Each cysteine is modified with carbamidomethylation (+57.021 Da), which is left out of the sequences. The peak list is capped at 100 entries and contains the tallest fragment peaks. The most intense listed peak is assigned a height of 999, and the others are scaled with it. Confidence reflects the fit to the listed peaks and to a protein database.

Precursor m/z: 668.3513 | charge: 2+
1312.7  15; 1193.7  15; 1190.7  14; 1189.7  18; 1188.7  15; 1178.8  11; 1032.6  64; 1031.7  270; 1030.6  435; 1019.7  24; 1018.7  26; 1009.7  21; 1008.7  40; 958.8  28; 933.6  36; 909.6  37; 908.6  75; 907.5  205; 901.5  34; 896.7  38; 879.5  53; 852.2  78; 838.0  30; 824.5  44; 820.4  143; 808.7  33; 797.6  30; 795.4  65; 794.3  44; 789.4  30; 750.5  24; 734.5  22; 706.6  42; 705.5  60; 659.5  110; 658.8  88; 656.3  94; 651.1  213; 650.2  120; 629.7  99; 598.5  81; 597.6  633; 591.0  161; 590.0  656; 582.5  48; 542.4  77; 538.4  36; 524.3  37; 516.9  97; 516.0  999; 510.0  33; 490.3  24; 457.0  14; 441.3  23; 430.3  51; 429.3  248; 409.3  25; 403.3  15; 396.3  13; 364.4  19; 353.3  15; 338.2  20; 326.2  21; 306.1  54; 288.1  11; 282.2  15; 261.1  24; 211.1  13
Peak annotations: [(288.1, "b3-H2O"), (306.1, "b3"), (429.3, "y4"), (430.3, "y4 isotope"), (516.0, "y9++"), (524.3, "y5-H2O"), (542.4, "y5"), (597.6, "y10++"), (659.5, "prec-H2O++"), (705.5, "y6"), (794.3, "b7"), (820.4, "y7"), (879.5, "a8"), (907.5, "b8"), (908.6, "b8 isotope"), (933.6, "y8"), (1030.6, "y9"), (1031.7, "y9 isotope"), (1189.7, "b11"), (1190.7, "b11 isotope")]
Candidate: AAYPIDYIPNAK
P(correct): 99%
Modifications: none
Formula: C63H94N14O18
Error: +0.7 ppm
Intensity explained: 57%
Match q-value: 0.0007
Order not fixed by the main ion series: P9-A11

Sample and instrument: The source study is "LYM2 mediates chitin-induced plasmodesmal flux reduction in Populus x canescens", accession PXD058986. Organism: Populus tremula x Populus alba. The study asks whether poplar LYM2 paralogs and PcLYM2-2 splice variants are made as proteins and bind chitin. Leaf protein extracts of soil-grown grey poplar were enriched on chitin magnetic beads, and the pull-downs were separated by SDS-PAGE, digested in-gel and analysed by LC-MS/MS; there is no control group. Recorded for this sample: strain: INRA 717-1B4; material: leaf; extract: chitin bead affinity pull-down, SDS-PAGE gel slice in-gel tryptic digest. The digestion used trypsin. Acquisition instrument: LTQ Orbitrap Velos. Fragment tolerance: 0.5 m/z.